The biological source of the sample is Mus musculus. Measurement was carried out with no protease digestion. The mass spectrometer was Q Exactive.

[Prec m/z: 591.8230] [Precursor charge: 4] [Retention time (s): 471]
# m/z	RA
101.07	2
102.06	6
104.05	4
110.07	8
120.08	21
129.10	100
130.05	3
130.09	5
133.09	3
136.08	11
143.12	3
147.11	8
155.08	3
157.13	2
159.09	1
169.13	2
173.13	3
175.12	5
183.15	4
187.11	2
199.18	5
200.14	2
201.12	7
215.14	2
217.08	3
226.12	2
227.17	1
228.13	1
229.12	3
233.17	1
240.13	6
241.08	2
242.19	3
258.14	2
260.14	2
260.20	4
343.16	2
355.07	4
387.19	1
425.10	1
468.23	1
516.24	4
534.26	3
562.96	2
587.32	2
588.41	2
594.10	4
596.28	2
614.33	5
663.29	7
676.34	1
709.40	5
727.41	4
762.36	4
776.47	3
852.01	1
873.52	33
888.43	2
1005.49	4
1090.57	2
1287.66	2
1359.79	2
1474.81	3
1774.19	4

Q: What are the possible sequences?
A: [Acetyl]-SEKFEVKDLNMKPGMSLKIK
Confidence: high

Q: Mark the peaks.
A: 147.11 y1, 260.20 y2, 588.41 y5, 776.47 y7, 873.52 y8, 1359.79 y12, 1474.81 y13, 130.05 b1, 387.19 b3, 534.26 b4, 663.29 b5, 762.36 b6, 1005.49 b8, 129.10 y1-H2O, 130.09 y1-NH3, 242.19 y2-H2O, 241.08 b2-H2O, 516.24 b4-H2O, 102.06 a1, 587.32 precursor-H2O++++, 343.16 DLN internal, 614.33 PGMSLK internal, 104.05 immonium M, 120.08 immonium F

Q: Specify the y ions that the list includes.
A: y1, y2, y5, y7, y8, y12 and y13.

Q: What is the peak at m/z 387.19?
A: The identity of the m/z 387.19 peak is b3: the first 3 residues (SEK), charge 1+.

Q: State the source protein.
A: Galectin-2 (Lgals2, Q9CQW5), residues 2 to 21.